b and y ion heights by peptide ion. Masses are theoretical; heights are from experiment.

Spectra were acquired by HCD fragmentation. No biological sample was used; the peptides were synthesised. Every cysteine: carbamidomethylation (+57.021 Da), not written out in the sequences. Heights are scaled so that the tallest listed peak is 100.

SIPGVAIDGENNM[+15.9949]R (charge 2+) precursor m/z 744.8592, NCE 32
175.119	7	y1
201.123	8	b2
322.154	1	y2
355.198	1	b4
436.197	2	y3
482.711	2	y8(2+)
525.303	3	b6
550.240	8	y4
644.801	100	y12(2+)
679.283	4	y5
736.304	56	y6
851.331	84	y7
964.415	48	y8
1035.452	62	y9
1134.521	7	y10
1191.542	23	y11
1288.595	19	y12

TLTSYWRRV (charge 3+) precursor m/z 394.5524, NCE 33
118.086	3	y1
215.139	10	b2
274.187	5	y2
308.688	2	y4(2+)
390.219	4	y5(2+)
433.735	14	y6(2+)
484.259	100	y7(2+)
540.801	22	y8(2+)

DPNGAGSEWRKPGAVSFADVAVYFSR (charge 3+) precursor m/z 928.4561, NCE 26
175.119	54	y1
213.087	38	b2
262.151	15	y2
327.130	23	b3
384.151	54	b4
409.219	15	y3
455.188	69	b5
512.210	23	b6
572.283	31	y4
599.784	15	b11(2+)
648.310	15	b12(2+)
671.351	38	y5
712.339	31	b14(2+)
742.388	69	y6
761.873	31	b15(2+)
793.404	23	y15(2+)
805.390	15	b16(2+)
841.457	62	y7
914.442	38	b18(2+)
935.502	23	y17(2+)
956.484	77	y8
971.956	31	b19(2+)
1021.490	15	b20(2+)
1027.521	54	y9
1028.542	62	y18(2+)
1057.009	23	b21(2+)
1093.063	15	y19(2+)
1106.543	31	b22(2+)
1136.579	15	y20(2+)
1165.090	69	y21(2+)
1174.589	62	y10
1198.560	15	b11
1200.608	23	y22(2+)
1229.119	46	y23(2+)
1261.621	100	y11
1286.141	23	y24(2+)
1360.690	15	y12
1585.801	15	y15

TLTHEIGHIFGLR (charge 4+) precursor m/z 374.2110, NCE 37
175.119	32	y1
215.139	13	b2
288.203	2	y2
345.224	31	y3
371.722	6	y6(2+)
393.552	3	y10(3+)
400.232	4	y7(2+)
453.246	3	b4
456.774	1	y8(2+)
492.293	100	y4
582.288	1	b5
605.377	43	y5
742.436	3	y6
799.457	15	y7
912.541	8	y8
1041.584	5	y9

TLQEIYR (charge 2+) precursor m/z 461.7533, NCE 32
175.119	14	y1
215.139	17	b2
338.182	16	y2
343.198	2	b3
354.687	2	y5(2+)
411.229	1	y6(2+)
451.266	19	y3
472.240	2	b4
580.309	36	y4
708.367	100	y5
821.452	4	y6

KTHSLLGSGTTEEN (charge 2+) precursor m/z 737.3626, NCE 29
133.061	46	y1
230.150	11	b2
262.103	30	y2
367.209	20	b3
391.146	10	y3
441.246	3	b9(2+)
454.241	12	b4
491.769	16	b10(2+)
492.194	11	y4
542.293	20	b11(2+)
567.325	30	b5
593.241	3	y5
606.815	66	b12(2+)
650.263	6	y6
671.336	100	b13(2+)
680.409	61	b6
794.316	24	y8
824.462	22	b8
881.484	14	b9
907.400	13	y9
982.532	30	b10
1020.484	4	y10
1083.579	20	b11
1107.516	4	y11
1212.622	40	b12
1244.575	4	y12
1341.664	10	b13

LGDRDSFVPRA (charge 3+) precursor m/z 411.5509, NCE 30
171.113	2	b2
172.108	3	y3(2+)
343.209	41	y3
442.277	9	y4
474.257	8	y8(2+)
531.770	8	y9(2+)
557.268	1	b5
560.281	100	y10(2+)
589.346	3	y5
644.300	5	b6
676.378	3	y6
791.368	15	b7

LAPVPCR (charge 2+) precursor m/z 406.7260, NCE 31
175.119	9	y1
185.128	8	b2
314.665	12	y5(2+)
335.150	1	y2
432.202	100	y3
531.271	9	y4
628.324	42	y5
699.361	2	y6

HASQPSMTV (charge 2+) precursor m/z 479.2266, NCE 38
110.071	55	imm. H
118.086	29	y1
209.103	78	b2
212.601	3	b4(2+)
219.134	58	y2
261.127	5	b5(2+)
296.135	23	b3
304.643	8	b6(2+)
424.194	100	b4
521.247	2	b5
608.279	20	b6
739.319	8	b7

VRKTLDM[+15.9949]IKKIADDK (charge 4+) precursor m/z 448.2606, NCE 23
262.140	44	y2
410.585	22	b10(3+)
510.301	100	b13(3+)
548.643	22	b14(3+)

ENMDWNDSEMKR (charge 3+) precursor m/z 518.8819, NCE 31
175.119	33	y1
217.631	5	y3(2+)
244.093	20	b2
303.214	10	y2
325.668	26	y5(2+)
383.182	18	y6(2+)
434.254	26	y3
440.203	58	y7(2+)
533.243	80	y8(2+)
563.297	19	y4
590.756	100	y9(2+)
650.329	41	y5
656.276	39	y10(2+)
765.356	38	y6
879.399	60	y7
1065.478	8	y8
1180.505	4	y9

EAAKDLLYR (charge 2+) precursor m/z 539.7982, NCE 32
175.119	27	y1
201.087	16	b2
272.124	3	b3
338.182	13	y2
400.219	1	b4
404.240	16	y6(2+)
439.758	21	y7(2+)
451.266	18	y3
475.277	21	y8(2+)
515.246	5	b5
564.350	42	y4
628.330	2	b6
679.377	100	y5
741.414	2	b7
807.472	34	y6
878.509	33	y7
949.547	3	y8

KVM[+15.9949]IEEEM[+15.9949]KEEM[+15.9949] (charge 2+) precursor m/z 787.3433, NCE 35
166.053	100	y1
228.171	23	b2
295.096	19	y2
375.206	21	b3
424.138	4	y3
488.290	8	b4
552.233	25	y4
575.778	4	b9(2+)
617.333	12	b5
640.299	17	b10(2+)
699.269	12	y5
704.820	23	b11(2+)
828.311	6	y6
875.418	21	b7
957.354	8	y7
1199.481	4	y9

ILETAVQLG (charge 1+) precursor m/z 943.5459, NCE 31
189.123	4	y2
227.175	59	b2
317.182	26	y3
356.218	41	b3
416.250	8	y4
457.266	29	b4
487.287	2	y5
528.303	100	b5
627.371	55	b6
755.430	34	b7
868.514	15	b8